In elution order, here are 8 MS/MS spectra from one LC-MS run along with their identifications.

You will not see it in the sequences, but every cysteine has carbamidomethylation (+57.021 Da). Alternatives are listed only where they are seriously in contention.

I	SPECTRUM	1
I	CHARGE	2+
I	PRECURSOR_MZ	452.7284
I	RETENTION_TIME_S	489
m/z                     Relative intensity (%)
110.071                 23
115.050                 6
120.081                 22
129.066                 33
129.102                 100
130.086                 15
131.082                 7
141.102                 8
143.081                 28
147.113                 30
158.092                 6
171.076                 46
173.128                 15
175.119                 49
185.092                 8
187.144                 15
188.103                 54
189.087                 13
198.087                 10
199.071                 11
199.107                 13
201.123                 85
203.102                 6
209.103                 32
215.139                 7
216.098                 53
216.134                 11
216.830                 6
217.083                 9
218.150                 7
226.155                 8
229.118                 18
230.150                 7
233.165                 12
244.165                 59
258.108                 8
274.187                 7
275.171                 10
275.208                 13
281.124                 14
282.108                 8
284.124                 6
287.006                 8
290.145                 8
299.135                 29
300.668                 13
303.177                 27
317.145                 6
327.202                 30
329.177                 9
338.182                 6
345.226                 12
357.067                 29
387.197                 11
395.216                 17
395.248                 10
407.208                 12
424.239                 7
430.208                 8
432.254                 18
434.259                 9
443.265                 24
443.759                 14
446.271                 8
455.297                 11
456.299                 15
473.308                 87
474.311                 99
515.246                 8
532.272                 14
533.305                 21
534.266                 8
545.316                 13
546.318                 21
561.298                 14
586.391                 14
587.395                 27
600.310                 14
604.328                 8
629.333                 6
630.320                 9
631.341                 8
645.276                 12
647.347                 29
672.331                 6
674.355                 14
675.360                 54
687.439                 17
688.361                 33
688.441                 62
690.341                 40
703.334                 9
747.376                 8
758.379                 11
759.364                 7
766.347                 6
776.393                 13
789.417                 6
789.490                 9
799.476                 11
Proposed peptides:
1. GAENTSAVR, 0.90
Mods: none
Calculated mass: 903.4410 Da
Mass error: +1.4 ppm
Intensity explained: 12%
Cleavages seen: 7 of 8
Annotated peaks: 129.066 -> b(2) | 158.092 -> y(1)-NH3 | 175.119 -> y(1) | 258.108 -> b(3) | 274.187 -> y(2) | 345.226 -> y(3) | 432.254 -> y(4) | 533.305 -> y(5) | 629.333 -> y(6)-H2O | 630.320 -> y(6)-NH3 | 647.347 -> y(6) | 758.379 -> y(7)-H2O | 759.364 -> y(7)-NH3 | 776.393 -> y(7)

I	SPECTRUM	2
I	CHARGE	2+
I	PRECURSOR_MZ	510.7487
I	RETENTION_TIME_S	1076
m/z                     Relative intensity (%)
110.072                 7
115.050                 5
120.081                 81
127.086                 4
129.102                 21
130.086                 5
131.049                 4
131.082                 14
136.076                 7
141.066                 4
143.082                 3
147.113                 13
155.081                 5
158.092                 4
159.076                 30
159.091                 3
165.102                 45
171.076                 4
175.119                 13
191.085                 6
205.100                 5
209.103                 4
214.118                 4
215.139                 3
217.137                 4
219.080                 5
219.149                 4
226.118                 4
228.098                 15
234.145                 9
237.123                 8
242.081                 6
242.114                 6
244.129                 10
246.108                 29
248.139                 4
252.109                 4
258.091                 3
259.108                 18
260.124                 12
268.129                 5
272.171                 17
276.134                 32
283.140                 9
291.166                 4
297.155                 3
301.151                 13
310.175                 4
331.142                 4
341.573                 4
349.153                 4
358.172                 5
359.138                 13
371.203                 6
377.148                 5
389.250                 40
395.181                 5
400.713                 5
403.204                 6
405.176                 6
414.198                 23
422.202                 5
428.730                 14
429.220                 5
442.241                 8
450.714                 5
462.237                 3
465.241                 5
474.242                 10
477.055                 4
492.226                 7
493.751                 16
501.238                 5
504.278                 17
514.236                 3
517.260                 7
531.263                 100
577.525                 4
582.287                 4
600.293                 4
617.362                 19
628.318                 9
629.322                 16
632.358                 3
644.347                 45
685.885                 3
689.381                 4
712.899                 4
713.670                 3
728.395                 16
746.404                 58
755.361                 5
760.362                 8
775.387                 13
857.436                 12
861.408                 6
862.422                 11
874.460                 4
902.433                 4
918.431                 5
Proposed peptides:
1. TGSMIGANGGR, 0.99
Mods: none
Calculated mass: 1019.4818 Da
Mass error: +1.0 ppm
Intensity explained: 28%
Cleavages seen: 7 of 10
Annotated peaks: 131.082 -> a(2) | 141.066 -> b(2)-H2O | 158.092 -> y(1)-NH3 | 159.076 -> b(2) | 175.119 -> y(1) | 228.098 -> b(3)-H2O | 246.108 -> b(3) | 349.153 -> a(4) | 359.138 -> b(4)-H2O | 377.148 -> b(4) | 403.204 -> y(4) | 474.242 -> y(5) | 514.236 -> y(6)-NH3 | 531.263 -> y(6) | 644.347 -> y(7) | 775.387 -> y(8) | 862.422 -> y(9)
Looks chimeric with: TGTMWAHSK, 2+, precursor 509.74. Ions: 147.113 -> y(1) | 234.145 -> y(2) | 260.124 -> b(3) | 371.203 -> y(3) | 442.241 -> y(4) | 628.318 -> y(5)

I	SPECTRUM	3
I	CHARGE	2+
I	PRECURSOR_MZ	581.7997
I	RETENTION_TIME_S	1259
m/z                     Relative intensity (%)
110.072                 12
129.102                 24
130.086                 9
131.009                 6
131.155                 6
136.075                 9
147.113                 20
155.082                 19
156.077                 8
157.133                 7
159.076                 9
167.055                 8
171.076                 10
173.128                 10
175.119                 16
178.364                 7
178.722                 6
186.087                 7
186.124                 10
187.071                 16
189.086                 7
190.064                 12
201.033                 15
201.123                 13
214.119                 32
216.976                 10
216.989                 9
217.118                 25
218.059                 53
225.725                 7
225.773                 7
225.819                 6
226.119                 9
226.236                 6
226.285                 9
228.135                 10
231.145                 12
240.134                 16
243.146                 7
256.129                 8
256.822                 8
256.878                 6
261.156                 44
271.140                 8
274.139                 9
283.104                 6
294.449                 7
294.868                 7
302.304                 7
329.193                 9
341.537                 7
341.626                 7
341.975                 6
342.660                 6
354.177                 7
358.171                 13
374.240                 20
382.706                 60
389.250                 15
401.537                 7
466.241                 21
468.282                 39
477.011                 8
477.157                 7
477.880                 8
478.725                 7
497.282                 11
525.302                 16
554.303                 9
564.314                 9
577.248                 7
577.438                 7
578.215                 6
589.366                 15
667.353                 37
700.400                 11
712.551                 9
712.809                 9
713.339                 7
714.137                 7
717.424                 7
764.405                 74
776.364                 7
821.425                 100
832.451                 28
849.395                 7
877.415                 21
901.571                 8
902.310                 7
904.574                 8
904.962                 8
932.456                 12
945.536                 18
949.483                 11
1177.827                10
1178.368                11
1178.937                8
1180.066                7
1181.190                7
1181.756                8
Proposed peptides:
1. GCLDQSLK[+114.0429]K, 0.90
Mods: a diglycine remnant of ubiquitin on K8
Calculated mass: 1161.5812 Da
Mass error: +3.1 ppm
Intensity explained: 16%
Cleavages seen: 6 of 8
Annotated peaks: 129.102 -> y(1)-H2O | 130.086 -> y(1)-NH3 | 147.113 -> y(1) | 190.064 -> a(2) | 218.059 -> b(2) | 389.250 -> y(2) | 589.366 -> y(4) | 700.400 -> y(5)-NH3 | 717.424 -> y(5) | 832.451 -> y(6) | 945.536 -> y(7)

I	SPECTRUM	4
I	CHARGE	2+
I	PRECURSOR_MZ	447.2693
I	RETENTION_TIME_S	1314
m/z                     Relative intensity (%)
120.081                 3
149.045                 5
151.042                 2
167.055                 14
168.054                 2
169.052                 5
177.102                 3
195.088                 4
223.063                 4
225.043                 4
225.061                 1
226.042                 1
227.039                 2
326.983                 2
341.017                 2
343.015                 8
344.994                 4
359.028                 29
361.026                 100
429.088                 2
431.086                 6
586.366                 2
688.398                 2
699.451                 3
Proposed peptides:
1. GHIVQLAR, 0.90
Mods: none
Calculated mass: 892.5243 Da
Mass error: -0.3 ppm
Intensity explained: 4%
Cleavages seen: 2 of 7
Annotated peaks: 195.088 -> b(2) | 586.366 -> y(5) | 699.451 -> y(6)

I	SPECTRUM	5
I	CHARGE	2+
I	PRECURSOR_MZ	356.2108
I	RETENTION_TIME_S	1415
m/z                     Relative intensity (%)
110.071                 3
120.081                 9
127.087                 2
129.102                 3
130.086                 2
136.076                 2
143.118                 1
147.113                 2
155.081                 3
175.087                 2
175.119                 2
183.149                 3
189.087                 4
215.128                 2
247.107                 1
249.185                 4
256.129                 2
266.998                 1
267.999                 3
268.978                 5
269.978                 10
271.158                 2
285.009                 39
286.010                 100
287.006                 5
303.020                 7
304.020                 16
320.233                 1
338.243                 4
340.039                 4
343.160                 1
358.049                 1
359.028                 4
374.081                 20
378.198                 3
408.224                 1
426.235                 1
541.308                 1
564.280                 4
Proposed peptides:
1. GLPATPR, 0.90
Mods: none
Calculated mass: 710.4075 Da
Mass error: -0.7 ppm
Intensity explained: 2%
Cleavages seen: 2 of 6
Annotated peaks: 143.118 -> a(2) | 175.119 -> y(1) | 271.158 -> y(5)^2+ | 541.308 -> y(5)

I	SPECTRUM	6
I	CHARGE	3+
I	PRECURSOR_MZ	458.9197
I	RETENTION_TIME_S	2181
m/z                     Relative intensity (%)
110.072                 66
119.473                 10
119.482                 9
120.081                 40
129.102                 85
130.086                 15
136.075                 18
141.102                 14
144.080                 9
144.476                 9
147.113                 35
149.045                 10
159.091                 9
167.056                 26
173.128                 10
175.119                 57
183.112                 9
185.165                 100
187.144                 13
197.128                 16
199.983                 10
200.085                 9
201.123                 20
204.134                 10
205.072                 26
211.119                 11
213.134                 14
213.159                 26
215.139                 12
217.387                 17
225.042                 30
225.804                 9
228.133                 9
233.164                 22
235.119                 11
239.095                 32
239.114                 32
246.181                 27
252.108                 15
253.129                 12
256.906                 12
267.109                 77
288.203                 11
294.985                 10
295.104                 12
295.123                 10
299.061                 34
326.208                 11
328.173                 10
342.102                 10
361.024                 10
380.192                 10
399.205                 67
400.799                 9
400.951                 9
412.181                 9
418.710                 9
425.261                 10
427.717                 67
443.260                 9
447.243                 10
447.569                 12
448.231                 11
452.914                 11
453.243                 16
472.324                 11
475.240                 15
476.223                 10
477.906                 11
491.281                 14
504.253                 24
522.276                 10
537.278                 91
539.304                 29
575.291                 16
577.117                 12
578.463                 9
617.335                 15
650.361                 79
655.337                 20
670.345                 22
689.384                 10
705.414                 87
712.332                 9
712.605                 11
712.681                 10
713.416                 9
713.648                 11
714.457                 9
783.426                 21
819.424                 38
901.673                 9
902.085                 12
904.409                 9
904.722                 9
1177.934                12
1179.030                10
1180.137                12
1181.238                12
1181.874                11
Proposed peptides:
1. QLNHVLMNHIR, 0.99
Mods: none
Calculated mass: 1373.7350 Da
Mass error: +1.6 ppm
Intensity explained: 17%
Cleavages seen: 6 of 10
Annotated peaks: 110.072 -> Imm-H | 175.119 -> y(1) | 213.134 -> y(3)^2+ | 288.203 -> y(2) | 425.261 -> y(3) | 452.914 -> precursor-H2O^3+ | 453.243 -> precursor-NH3^3+ | 475.240 -> b(4)-H2O | 476.223 -> b(4)-NH3 | 522.276 -> y(4)-NH3 | 539.304 -> y(4) | 575.291 -> b(5)-NH3 | 670.345 -> y(5) | 783.426 -> y(6) | 819.424 -> b(7)-NH3

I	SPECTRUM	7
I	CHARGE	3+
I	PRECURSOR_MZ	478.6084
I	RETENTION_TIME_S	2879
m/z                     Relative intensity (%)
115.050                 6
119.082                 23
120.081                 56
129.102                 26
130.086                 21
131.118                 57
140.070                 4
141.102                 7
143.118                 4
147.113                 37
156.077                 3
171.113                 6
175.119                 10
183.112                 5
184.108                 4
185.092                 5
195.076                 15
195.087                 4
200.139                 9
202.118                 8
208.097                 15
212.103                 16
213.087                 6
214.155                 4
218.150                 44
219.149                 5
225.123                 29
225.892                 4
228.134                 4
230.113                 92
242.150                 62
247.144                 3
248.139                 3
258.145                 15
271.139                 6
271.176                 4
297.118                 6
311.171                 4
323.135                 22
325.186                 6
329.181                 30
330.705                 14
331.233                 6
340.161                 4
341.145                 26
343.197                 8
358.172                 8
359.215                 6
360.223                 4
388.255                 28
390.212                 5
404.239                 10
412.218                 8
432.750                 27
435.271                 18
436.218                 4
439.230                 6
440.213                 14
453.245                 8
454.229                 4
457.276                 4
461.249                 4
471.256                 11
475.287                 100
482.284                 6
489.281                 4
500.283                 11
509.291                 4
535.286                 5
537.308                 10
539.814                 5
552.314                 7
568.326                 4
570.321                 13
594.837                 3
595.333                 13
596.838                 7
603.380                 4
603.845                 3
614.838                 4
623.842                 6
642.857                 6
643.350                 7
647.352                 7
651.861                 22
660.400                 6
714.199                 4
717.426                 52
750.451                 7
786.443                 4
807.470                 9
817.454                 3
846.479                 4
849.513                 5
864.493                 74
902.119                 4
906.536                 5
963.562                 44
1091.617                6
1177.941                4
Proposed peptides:
1. LQTQVFK[+114.0429]SGLAK, 0.99
Mods: a diglycine remnant of ubiquitin on K7
Calculated mass: 1432.8038 Da
Mass error: -0.3 ppm
Intensity explained: 69%
Cleavages seen: 10 of 11
Annotated peaks: 120.081 -> Imm-F | 129.102 -> y(1)-H2O | 130.086 -> y(1)-NH3 | 143.118 -> int GL-CO | 147.113 -> y(1) | 171.113 -> int GL | 200.139 -> y(2)-H2O | 202.118 -> int QT-CO | 212.103 -> int QT-H2O | 214.155 -> a(2) | 218.150 -> y(2) | 219.149 -> int VF-CO | 225.123 -> b(2)-NH3 | 228.134 -> int QV | 230.113 -> int QT | 242.150 -> b(2) | 247.144 -> int VF | 258.145 -> int SGL | 311.171 -> int TQV-H2O | 325.186 -> b(3)-H2O | 329.181 -> int TQV | 331.233 -> y(3) | 340.161 -> int QTQ-H2O | 343.197 -> b(3) | 358.172 -> int QTQ | 359.215 -> y(6)^2+ | 388.255 -> y(4) | 390.212 -> int FK[+114.0429] | 432.750 -> y(7)^2+ | 453.245 -> b(4)-H2O | 454.229 -> b(4)-NH3 | 457.276 -> y(5)-H2O | 471.256 -> b(4) | 475.287 -> y(5) | 482.284 -> y(8)^2+ | 489.281 -> int VFK[+114.0429] | 500.283 -> int K[+114.0429]SGL | 537.308 -> y(9)-H2O^2+ | 552.314 -> b(5)-H2O | 570.321 -> b(5) | 596.838 -> y(10)^2+ | 651.861 -> y(11)-H2O^2+ | 717.426 -> y(6) | 846.479 -> y(7)-H2O | 864.493 -> y(7) | 963.562 -> y(8) | 1091.617 -> y(9)

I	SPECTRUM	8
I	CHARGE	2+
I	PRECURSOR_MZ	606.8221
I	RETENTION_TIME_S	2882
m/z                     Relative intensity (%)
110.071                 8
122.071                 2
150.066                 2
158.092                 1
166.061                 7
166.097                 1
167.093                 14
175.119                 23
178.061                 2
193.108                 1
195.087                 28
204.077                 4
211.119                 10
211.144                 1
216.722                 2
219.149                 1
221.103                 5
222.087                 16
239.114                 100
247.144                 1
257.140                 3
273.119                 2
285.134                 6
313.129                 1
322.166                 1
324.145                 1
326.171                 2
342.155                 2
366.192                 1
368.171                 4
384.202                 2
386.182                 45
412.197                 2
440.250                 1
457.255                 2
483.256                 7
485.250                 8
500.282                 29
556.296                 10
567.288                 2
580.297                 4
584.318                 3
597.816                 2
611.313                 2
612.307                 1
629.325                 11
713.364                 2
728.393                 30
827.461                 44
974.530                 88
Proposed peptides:
1. THFVVEPIDR, 0.99
Mods: none
Calculated mass: 1211.6299 Da
Mass error: -0.2 ppm
Intensity explained: 82%
Cleavages seen: 7 of 9
Annotated peaks: 110.071 -> Imm-H | 158.092 -> y(1)-NH3 | 175.119 -> y(1) | 211.119 -> a(2) | 211.144 -> int PI | 219.149 -> int FV-CO | 221.103 -> b(2)-H2O | 239.114 -> b(2) | 247.144 -> int FV | 257.140 -> int HF-CO | 273.119 -> y(2)-NH3 | 285.134 -> int HF | 326.171 -> int VEP | 368.171 -> b(3)-H2O | 384.202 -> int HFV | 386.182 -> b(3) | 457.255 -> a(4) | 483.256 -> y(4)-NH3 | 485.250 -> b(4) | 500.282 -> y(4) | 556.296 -> y(9)^2+ | 584.318 -> b(5) | 597.816 -> precursor-H2O^2+ | 611.313 -> y(5)-H2O | 629.325 -> y(5) | 713.364 -> b(6) | 728.393 -> y(6) | 827.461 -> y(7) | 974.530 -> y(8)

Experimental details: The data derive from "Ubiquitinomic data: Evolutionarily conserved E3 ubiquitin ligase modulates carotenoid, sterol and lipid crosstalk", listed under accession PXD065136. Sample from Phaffia rhodozyma. Experimental condition: strain: CBS 6938; material: cells; time: 12 h culture; extract: K-ε-GG ubiquitin remnant peptide enrichment. The digesting enzyme was trypsin. The measurements used Q Exactive HF-X as the mass spectrometer and HCD for fragmentation.